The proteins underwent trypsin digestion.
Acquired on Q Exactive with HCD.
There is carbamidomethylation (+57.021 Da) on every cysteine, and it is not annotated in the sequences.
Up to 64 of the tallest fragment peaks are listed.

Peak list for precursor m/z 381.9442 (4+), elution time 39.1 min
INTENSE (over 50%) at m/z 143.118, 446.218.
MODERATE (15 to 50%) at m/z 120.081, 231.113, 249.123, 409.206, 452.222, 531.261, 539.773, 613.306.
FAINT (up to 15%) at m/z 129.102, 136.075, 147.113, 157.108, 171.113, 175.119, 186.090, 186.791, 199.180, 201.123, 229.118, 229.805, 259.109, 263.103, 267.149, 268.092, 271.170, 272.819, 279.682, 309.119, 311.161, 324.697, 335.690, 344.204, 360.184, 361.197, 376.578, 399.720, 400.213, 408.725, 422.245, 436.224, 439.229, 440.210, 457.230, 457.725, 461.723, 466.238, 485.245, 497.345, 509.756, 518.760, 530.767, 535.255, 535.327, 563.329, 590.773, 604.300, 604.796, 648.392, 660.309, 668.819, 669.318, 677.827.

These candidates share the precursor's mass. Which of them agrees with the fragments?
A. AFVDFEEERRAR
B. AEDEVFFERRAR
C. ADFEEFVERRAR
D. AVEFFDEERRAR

D: AVEFFDEERRAR.

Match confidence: secure
Assigned peaks:
m/z 175.119: y1 +R
m/z 279.682: y4^2 +RRA
m/z 186.791: y4^3
m/z 344.204: y5^2 +E
m/z 229.805: y5^3
m/z 408.725: y6^2 +E
m/z 272.819: y6^3
m/z 466.238: y7^2 +D
m/z 311.161: y7^3
m/z 539.773: y8^2 +F
m/z 360.184: y8^3
m/z 613.306: y9^2 +F
m/z 409.206: y9^3
m/z 677.827: y10^2 +E
m/z 452.222: y10^3
m/z 485.245: y11^3 +V
m/z 171.113: b2 +AV
m/z 157.108: y1-18
m/z 271.170: y4-17^2
m/z 335.690: y5-17^2
m/z 399.720: y6-18^2
m/z 400.213: y6-17^2
m/z 457.230: y7-18^2
m/z 457.725: y7-17^2
m/z 530.767: y8-18^2
m/z 531.261: y8-17^2
m/z 604.300: y9-18^2
m/z 604.796: y9-17^2
m/z 668.819: y10-18^2
m/z 669.318: y10-17^2
m/z 143.118: a2
m/z 201.123: internal VE-28
m/z 229.118: internal VE
m/z 263.103: internal FD
m/z 120.081: Imm-F